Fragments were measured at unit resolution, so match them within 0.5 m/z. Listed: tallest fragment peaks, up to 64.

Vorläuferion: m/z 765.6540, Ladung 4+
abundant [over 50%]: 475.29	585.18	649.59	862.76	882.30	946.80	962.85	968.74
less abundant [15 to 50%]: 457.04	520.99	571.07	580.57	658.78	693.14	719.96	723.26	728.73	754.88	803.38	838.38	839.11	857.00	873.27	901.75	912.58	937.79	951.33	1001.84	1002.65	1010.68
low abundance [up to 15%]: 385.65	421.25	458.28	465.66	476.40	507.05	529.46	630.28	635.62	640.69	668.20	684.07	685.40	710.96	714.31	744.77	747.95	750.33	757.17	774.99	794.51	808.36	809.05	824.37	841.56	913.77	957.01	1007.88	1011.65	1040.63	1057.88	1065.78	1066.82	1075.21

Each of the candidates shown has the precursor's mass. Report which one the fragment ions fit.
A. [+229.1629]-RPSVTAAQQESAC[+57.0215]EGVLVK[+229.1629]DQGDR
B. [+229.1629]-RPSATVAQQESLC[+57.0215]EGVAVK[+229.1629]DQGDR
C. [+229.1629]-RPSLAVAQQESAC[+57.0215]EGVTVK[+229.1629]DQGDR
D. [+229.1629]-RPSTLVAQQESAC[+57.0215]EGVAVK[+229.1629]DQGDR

(A)

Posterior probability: 0.99
Peak assignments: y14^2 (882.30) | b20^3 (862.76) | y15^2 (946.80) | b10^2 (649.59) | b23^3 (962.85) | y4 (475.29) | b9^2 (585.18) | b8^2 (520.99) | y12^2 (803.38) | b14^2 (873.27) | y16^2 (1010.68) | b11^2 (693.14) | b12^2 (728.73) | b15^2 (901.75) | b16^2 (951.33) | y13^2 (838.38) | y8^2 (580.57) | b7 (912.58) | b6 (841.56) | b8 (1040.63) | b17^2 (1007.88) | b6^2 (421.25) | b7 isotope (913.77) | b5^2 (385.65) | y9^2 (630.28) | y4 isotope (476.40) | b13^2 (808.36)